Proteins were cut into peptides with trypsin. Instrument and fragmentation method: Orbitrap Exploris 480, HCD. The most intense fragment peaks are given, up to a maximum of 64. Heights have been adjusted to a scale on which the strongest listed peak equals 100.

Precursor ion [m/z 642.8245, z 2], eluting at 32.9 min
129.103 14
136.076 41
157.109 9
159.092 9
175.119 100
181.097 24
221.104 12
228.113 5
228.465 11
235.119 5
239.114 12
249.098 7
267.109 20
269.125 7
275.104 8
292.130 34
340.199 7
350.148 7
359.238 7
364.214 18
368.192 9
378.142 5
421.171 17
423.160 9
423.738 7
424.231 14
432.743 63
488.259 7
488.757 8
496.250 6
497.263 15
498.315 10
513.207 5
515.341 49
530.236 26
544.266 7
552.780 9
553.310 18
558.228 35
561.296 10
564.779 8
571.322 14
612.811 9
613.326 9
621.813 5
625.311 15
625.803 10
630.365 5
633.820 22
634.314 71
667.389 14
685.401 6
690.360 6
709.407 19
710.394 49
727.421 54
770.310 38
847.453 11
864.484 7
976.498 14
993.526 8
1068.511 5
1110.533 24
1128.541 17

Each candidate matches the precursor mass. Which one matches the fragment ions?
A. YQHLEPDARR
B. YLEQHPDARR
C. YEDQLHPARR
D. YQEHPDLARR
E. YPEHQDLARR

It's D: YQEHPDLARR. The matched b and y ions number 6 for A, 3 for B, 3 for C, 15 for D and 6 for E.

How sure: 99%
Fragment assignments:
136.076 immonium Y
157.109 y1-H2O+
175.119 y1+
235.119 int(HP)
239.114 int(EH-CO)
249.098 int(EH-H2O)
267.109 int(EH)
275.104 b2-NH3+
292.130 b2+
350.148 int(HPD)
364.214 y6++
421.171 b3+
423.738 y7-H2O++
424.231 y7-NH3++
432.743 y7++
488.259 y8-H2O++
488.757 y8-NH3++
497.263 y8++
498.315 y4-NH3+
515.341 y4+
530.236 a4+
552.780 y9-NH3++
553.310 int(PDLAR)
558.228 b4+
561.296 y9++
630.365 y5+
633.820 precursor-H2O++
634.314 precursor-NH3++
709.407 y6-H2O+
710.394 y6-NH3+
727.421 y6+
770.310 b6+
847.453 y7-NH3+
864.484 y7+
976.498 y8-NH3+
993.526 y8+
1110.533 b9+